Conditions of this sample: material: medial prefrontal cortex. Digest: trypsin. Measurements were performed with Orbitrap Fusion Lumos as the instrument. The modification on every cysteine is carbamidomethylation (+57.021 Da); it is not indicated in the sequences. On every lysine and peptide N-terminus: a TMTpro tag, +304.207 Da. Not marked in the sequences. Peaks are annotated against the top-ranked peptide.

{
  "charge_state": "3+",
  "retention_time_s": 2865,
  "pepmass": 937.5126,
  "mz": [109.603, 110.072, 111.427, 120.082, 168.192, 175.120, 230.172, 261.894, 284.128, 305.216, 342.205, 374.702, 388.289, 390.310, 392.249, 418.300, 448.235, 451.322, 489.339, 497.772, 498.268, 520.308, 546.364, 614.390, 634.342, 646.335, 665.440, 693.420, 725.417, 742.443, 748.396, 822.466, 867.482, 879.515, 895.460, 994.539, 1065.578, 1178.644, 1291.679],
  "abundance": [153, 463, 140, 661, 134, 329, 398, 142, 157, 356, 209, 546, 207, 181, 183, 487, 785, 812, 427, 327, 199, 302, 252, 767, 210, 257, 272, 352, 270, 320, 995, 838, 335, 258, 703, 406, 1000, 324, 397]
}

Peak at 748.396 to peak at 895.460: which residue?
The spacing comes out at 147.064. That corresponds to phenylalanine (F), residue mass 147.068.

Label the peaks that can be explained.
451.32 y1 | 614.39 y2 | 742.44 y3 | 879.52 y4 | 1291.68 y8 | 646.34 y8(2+) | 392.25 b1 | 520.31 b2 | 634.34 b3 | 748.40 b4 | 895.46 b5 | 994.54 b6 | 1065.58 b7 | 1178.64 b8 | 725.42 y3-17 | 284.13 int PEG | 342.21 int ILD | 110.07 Imm-H | 120.08 Imm-F | 305.22 tag ion

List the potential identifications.
SQNNFVAILDLPEGEHQYK
Estimated probability: 0.99

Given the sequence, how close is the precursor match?
The deviation from the calculated m/z of 937.5038 is +9.4 ppm.

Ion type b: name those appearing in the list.
b1, b2, b3, b4, b5, b6, b7 and b8.

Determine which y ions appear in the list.
y1, y2, y3, y4 and y8.

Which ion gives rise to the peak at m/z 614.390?
The ion observed at m/z 614.390 is y2. It represents the last 2 residues (YK), charge 1+.